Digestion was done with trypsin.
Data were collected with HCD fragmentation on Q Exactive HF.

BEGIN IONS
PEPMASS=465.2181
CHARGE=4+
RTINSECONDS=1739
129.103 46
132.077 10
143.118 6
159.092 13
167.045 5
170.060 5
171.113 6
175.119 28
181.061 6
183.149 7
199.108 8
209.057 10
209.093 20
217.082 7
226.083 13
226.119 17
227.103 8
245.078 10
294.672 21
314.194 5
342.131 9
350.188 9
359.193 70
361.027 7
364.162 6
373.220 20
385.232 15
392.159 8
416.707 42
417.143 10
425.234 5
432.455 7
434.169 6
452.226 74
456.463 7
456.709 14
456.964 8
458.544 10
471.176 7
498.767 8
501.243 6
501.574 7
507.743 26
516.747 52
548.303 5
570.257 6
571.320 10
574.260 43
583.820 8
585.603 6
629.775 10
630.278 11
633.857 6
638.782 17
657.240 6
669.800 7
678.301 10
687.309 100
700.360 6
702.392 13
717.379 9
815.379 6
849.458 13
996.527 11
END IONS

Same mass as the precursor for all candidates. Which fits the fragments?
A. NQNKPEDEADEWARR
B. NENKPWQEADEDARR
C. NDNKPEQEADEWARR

Chosen: A (NQNKPEDEADEWARR).

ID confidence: near certain
Peak labels: 159.092: Imm-W, 175.119: y1, 199.108: int. PE-CO, 209.093: int. PE-H2O, 217.082: int. ED-CO, 226.083: b2-NH3, 227.103: int. PE, 245.078: int. ED, 294.672: y4^2, 314.194: y2-NH3, 342.131: int. PED, 350.188: y5-H2O^2, 359.193: y5^2, 385.232: y3-NH3, 416.707: y6^2, 452.226: y7^2, 458.544: y11^3, 471.176: int. PEDE, 501.243: y12^3, 501.574: y12^3 13C, 507.743: y8-H2O^2, 516.747: y8^2, 574.260: y9^2, 629.775: y10-H2O^2, 630.278: y10-H2O^2 13C, 638.782: y10^2, 657.240: int. PEDEAD, 678.301: y11-H2O^2, 687.309: y11^2, 700.360: y5-NH3, 717.379: y5, 815.379: y6-NH3
Looks chimeric with: KVAVFFSNKPTR (3+, m/z 465.27): 373.220: y3, 702.392: y6, 849.458: y7, 996.527: y8